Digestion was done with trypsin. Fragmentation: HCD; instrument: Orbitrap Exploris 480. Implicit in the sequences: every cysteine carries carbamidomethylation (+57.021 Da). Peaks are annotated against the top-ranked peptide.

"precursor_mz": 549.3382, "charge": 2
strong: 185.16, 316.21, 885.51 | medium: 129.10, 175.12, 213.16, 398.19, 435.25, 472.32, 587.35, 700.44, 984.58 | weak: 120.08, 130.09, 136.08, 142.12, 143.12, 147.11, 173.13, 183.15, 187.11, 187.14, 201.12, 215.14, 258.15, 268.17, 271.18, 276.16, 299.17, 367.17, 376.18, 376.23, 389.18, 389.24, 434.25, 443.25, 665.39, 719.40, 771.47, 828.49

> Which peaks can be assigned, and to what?
175.12  y1
472.32  y4
587.35  y5
700.44  y6
771.47  y7
828.49  y8
885.51  y9
984.58  y10
213.16  b2
271.18  y2-NH3
185.16  a2
299.17  int(GGAL)

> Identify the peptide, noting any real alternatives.
1) LVGGALDALLR, near certain

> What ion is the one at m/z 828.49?
It is y8 at m/z 828.49: the last 8 residues (GALDALLR), charge 1+.

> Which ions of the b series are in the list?
b2.